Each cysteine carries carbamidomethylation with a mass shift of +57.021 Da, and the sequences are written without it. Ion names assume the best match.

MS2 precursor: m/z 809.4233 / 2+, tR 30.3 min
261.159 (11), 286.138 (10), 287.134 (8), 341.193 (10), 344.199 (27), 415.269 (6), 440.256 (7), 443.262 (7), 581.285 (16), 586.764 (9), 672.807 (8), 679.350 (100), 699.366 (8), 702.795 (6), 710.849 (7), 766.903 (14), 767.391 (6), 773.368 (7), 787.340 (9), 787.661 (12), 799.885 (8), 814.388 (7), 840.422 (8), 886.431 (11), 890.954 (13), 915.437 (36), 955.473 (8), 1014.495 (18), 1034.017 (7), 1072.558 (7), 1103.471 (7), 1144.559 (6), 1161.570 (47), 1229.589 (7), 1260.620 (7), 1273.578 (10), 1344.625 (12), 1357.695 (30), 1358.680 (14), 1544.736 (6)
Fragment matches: 261.159 [b2], 341.193 [y3], 344.199 [internal PVF], 440.256 [y4], 443.262 [internal PVFV], 581.285 [y10^2], 679.350 [y12^2], 814.388 [y7], 915.437 [y8], 1014.495 [y9], 1144.559 [y10-NH3], 1161.570 [y10], 1260.620 [y11], 1357.695 [y12]
Best match: FIPVFVTENMVGHK (secure)
PTMs: none
Molecular formula: C76H116N18O19S
Monoisotopic mass: 1616.8385 Da
Precursor mass error: -4.0 ppm
Bonds covered: 8 of 13
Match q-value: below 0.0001
From protein: Small ribosomal subunit protein uS19 (rpsS, Q1D771)
Order not fixed by the main ion series: F1-I2, E8-M10, G12-K14

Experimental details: The sample was sourced from Myxococcus xanthus DK 1622. The sample: strain: DK1622 background; material: cells. The digestion used trypsin. How were the spectra acquired? On Orbitrap Exploris 480, using HCD.